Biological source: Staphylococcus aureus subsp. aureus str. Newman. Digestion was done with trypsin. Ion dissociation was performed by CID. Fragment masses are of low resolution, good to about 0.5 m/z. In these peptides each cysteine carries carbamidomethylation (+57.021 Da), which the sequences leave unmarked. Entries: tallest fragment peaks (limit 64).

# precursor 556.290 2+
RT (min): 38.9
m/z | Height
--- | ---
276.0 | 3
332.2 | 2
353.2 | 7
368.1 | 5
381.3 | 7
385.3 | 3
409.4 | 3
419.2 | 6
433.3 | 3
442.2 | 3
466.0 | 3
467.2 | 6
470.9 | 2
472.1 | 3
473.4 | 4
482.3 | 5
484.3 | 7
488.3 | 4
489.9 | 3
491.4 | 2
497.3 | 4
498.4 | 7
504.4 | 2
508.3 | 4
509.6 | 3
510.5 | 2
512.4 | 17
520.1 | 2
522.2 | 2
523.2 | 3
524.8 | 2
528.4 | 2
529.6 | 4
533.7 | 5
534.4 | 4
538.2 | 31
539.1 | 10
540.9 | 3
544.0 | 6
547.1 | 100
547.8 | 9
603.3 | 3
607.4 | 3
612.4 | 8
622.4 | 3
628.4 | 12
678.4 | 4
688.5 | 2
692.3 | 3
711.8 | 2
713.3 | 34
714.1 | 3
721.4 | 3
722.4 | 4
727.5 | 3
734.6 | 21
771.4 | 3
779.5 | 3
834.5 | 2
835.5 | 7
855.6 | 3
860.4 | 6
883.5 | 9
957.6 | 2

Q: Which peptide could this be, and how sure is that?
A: EVGLTQEEAK(+8), firm, 99%

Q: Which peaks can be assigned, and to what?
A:
  484.3 y(4)
  612.4 y(5)
  713.3 y(6)
  883.5 y(8)
  628.4 b(6)
  957.6 b(9)
  467.2 y(4)-NH3
  381.3 b(4)-H2O
  482.3 b(5)-H2O
  547.1 prec-H2O^2

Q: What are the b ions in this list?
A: b6 and b9.